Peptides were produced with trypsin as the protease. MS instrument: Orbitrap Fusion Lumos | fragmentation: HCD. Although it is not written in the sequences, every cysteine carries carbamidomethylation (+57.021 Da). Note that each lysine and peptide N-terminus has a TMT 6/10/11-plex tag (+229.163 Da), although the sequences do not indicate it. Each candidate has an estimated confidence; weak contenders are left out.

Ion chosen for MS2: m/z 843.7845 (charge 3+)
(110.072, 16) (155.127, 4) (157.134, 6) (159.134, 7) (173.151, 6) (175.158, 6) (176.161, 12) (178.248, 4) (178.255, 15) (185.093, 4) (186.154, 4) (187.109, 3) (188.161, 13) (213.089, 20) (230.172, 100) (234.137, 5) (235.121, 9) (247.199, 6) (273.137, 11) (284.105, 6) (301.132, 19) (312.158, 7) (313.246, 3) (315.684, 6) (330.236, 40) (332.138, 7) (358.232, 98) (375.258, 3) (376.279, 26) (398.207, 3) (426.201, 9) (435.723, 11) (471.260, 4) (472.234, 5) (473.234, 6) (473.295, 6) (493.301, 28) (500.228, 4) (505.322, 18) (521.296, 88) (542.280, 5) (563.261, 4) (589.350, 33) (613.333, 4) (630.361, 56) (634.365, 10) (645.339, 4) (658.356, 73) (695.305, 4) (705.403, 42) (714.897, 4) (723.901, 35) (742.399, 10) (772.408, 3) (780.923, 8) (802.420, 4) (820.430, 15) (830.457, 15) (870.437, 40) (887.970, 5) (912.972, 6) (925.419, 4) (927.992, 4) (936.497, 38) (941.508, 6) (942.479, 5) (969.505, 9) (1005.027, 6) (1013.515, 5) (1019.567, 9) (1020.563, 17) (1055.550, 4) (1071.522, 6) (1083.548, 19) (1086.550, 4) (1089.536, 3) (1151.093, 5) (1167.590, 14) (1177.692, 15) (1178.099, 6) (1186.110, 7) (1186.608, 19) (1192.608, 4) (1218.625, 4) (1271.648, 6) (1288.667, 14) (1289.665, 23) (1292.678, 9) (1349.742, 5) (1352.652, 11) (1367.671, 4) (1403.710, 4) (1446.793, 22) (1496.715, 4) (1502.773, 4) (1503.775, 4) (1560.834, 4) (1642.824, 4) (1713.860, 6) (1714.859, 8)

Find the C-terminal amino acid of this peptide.
Lysine (K).

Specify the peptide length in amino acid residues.
Residue count: 16.

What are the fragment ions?
y1 376.279, y2 505.322, y3 634.365, y4 705.403, y5 820.430, y6 1177.692, y6^2 589.350, y8 1349.742, y9 1446.793, y9^2 723.901, y10 1560.834, y10^2 780.923, y11^2 830.457, y12^2 887.970, y13^2 936.497, y14^2 1005.027, y15^2 1086.550, b1 358.232, b2 521.296, b3 658.356, b5 870.437, b5^2 435.723, b6 969.505, b7 1083.548, b7^2 542.280, b10 1352.652, b12^2 912.972, y5-H2O 802.420, y9-H2O^2 714.897, y10-NH3^2 772.408, y13-NH3^2 927.992, a1 330.236, a2 493.301, a3 630.361, a6 941.508, a7 1055.550, internal PD-CO 185.093, internal PD 213.089, internal HP 235.121, internal YH-CO 273.137, internal YH 301.132, internal PDV 312.158, internal PDVN 426.201, internal DK 473.295, internal PGDKD 742.399, imm(H) 110.072, intact tag 230.172

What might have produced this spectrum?
#1 QYHPDVNPGDKDAEEK (99%)